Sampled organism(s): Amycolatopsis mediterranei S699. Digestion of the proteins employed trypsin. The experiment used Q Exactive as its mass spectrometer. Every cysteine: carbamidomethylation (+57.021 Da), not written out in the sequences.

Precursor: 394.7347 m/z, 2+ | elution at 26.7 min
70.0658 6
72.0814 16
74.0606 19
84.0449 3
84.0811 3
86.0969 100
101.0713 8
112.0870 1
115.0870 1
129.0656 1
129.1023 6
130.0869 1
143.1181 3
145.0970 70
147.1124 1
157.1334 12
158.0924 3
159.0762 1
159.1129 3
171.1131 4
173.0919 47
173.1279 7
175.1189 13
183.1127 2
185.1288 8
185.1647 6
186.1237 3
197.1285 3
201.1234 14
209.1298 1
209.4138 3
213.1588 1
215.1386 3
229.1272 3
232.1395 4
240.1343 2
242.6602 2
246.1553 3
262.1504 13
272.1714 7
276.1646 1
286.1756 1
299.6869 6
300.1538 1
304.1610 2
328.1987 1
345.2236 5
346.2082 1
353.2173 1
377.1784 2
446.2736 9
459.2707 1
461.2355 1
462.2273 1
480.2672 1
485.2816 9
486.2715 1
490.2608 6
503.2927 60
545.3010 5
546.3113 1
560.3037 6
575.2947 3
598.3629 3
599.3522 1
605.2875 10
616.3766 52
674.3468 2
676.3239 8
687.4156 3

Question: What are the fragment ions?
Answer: imm(L/I) (86.0969); a2 (145.0970); y5 (503.2927); y6 (616.3766); b2 (173.0919); a1 (74.0606); imm(V) (72.0814); TV internal (201.1234); y1 (175.1189); y4 (446.2736); y5-H2O (485.2816); TV-CO internal (173.1279); y6-H2O^2+ (299.6869); y3 (345.2236); LG internal (171.1131); LG-CO internal (143.1181); y2 (246.1553); y2-NH3 (229.1272); y6-H2O (598.3629); y7 (687.4156); y1-NH3 (158.0924); TV-H2O internal (183.1127); y5-NH3 (486.2715); b3 (286.1756); y6-NH3 (599.3522); imm(R-NH3) (112.0870); GT internal (159.0762); y3-NH3 (328.1987)

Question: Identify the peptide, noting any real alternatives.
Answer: TALGTVAR
Assignment confidence: firm
Likely also present: IADLDSR, 2+, precursor 395.21. Ions: b2 (185.1288); y2 (262.1504); b3 (300.1538); y3 (377.1784); y4 (490.2608); y5 (605.2875); y6 (676.3239)